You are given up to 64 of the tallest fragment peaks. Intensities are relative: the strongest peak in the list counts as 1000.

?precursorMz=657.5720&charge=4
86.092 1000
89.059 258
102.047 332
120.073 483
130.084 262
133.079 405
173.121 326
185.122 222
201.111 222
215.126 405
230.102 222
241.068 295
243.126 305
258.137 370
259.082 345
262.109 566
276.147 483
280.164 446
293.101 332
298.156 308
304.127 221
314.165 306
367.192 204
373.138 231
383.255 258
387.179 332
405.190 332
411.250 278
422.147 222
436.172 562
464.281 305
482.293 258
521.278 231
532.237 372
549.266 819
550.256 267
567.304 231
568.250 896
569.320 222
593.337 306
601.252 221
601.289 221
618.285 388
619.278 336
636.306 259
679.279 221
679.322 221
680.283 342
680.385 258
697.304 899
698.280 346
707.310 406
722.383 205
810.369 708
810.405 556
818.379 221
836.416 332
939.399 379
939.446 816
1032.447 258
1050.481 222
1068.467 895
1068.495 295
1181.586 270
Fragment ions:
130.084  y1-NH3
304.127  b3-H2O
405.190  y3
482.293  int. PSLLA
532.237  b5-NH3
549.266  b5
550.256  y4-H2O
568.250  y4
618.285  b6-H2O
619.278  b6-NH3
636.306  b6
680.283  y5-NH3
697.304  y5
836.416  b8
939.446  y7
1050.481  y8-H2O
1068.467  y8
Putative peptide: SSFNISLSPSLLAEIEEIEYEEK, fairly confident, 90%
Mods: none; Elemental formula: C117H183N25O43; Calculated monoisotopic mass: 2626.2902 Da; Mass error: -11.9 ppm; Explained intensity: 33%; Cleavages seen: 8 of 22

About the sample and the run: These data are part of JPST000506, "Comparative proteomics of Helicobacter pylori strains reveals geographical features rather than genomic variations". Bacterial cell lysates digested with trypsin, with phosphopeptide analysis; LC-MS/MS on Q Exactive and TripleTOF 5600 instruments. Proteins were subjected to digestion with trypsin.